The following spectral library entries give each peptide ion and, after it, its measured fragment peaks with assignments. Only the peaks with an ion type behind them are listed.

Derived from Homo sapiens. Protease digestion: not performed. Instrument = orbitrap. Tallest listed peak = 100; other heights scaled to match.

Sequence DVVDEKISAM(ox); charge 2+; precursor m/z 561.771
(84.081 33) immonium K-NH3
(86.097 19) immonium L/I
(166.053 17) y_1
(173.092 5) y_2-CH4SO
(187.108 100) a_2
(215.103 63) b_2
(237.090 6) y_2
(314.171 3) b_3
(324.122 4) y_3
(373.171 3) int DEK
(437.206 5) y_4
(454.725 4) y_8^2
(472.238 4) int VDEK
(486.256 9) int DEKI
(565.301 9) y_5
(676.334 4) y_6-H2O
(694.342 25) y_6
(745.370 4) y_7-CH4SO
(809.371 54) y_7
(844.441 7) y_8-CH4SO
(908.439 38) y_8
Assignment confidence: 99%

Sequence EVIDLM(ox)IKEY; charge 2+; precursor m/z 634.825
(136.076 80) immonium Y
(182.081 27) y_1
(201.123 100) a_2
(211.108 16) b_2-H2O
(229.118 76) b_2
(242.186 11) int IK
(261.126 11) int LM(ox)
(293.113 31) y_2-H2O
(324.192 10) b_3-H2O
(342.202 10) b_3
(371.228 5) int IKE
(376.153 26) int DLM(ox)
(406.715 7) y_6^2
(439.219 65) y_3
(457.229 5) b_4
(489.237 33) int IDLM(ox)
(518.263 7) int M(ox)IKE
(520.769 6) y_8^2
(552.302 41) y_4
(699.338 44) y_5
(717.348 7) b_6
(812.420 36) y_6
(863.452 12) y_7-CH4SO
(909.438 6) y_7-H2O
(927.449 67) y_7
(976.531 15) y_8-CH4SO
(1040.533 59) y_8
(1069.555 6) b_9-H2O
Assignment confidence: 99%

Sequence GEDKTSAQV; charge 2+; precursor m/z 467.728
(72.081 93) immonium V
(84.045 75) immonium E-H2O
(84.081 28) immonium K-NH3
(101.071 75) immonium Q
(118.087 100) y_1
(159.077 94) a_2
(187.072 53) b_2
(189.087 12) int TS
(200.103 12) int AQ
(228.134 34) y_2-H2O
(229.118 63) y_2-NH3
(244.129 15) int DK
(246.145 15) y_2
(300.156 7) y_3-NH3
(336.153 12) b_7-H2O^2
(430.193 10) b_4
(503.247 17) a_5
(531.241 8) b_5
(600.263 19) b_6-H2O
(618.272 20) b_6
(671.300 34) b_7-H2O
(689.311 84) b_7
(731.357 38) y_7-NH3
(748.384 24) y_7
(817.371 17) b_8
Assignment confidence: 99%

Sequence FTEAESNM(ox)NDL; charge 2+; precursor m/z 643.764
(102.055 16) immonium E
(120.081 100) immonium F
(132.102 44) y_1
(221.129 75) a_2
(229.118 11) y_2-H2O
(231.113 50) b_2-H2O
(247.129 27) y_2
(249.123 68) b_2
(302.134 22) int TEA
(349.118 12) int SNM(ox)
(360.155 46) b_3-H2O
(377.112 24) int M(ox)ND
(378.166 26) b_3
(431.195 11) b_4-H2O
(449.202 24) b_4
(491.155 19) int NM(ox)ND
(508.208 13) y_4
(560.235 20) b_5-H2O
(578.244 15) b_5
(622.247 12) y_5
(647.268 12) b_6-H2O
(692.255 14) y_6-NH3
(761.312 11) b_7-H2O
(926.358 17) b_8
Assignment confidence: 99%

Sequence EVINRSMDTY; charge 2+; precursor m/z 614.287
(86.097 53) immonium L/I
(136.076 35) immonium Y
(182.081 78) y_1
(189.087 11) int DT-CO
(201.123 88) a_2
(211.108 15) b_2-H2O
(217.082 19) int DT
(229.118 39) b_2
(265.118 9) y_2-H2O
(283.129 38) y_2
(380.145 12) y_3-H2O
(549.769 5) y_9^2
(594.334 8) b_5-H2O
(612.346 5) b_5
(681.365 10) b_6-H2O
(772.329 10) y_6
(802.418 5) a_7
(812.407 29) b_7-H2O
(830.419 20) b_7
(868.363 7) y_7-H2O
(886.372 61) y_7
(927.434 79) b_8-H2O
(945.445 77) b_8
(981.445 7) y_8-H2O
(999.455 100) y_8
(1028.481 43) b_9-H2O
(1046.493 6) b_9
Assignment confidence: 99%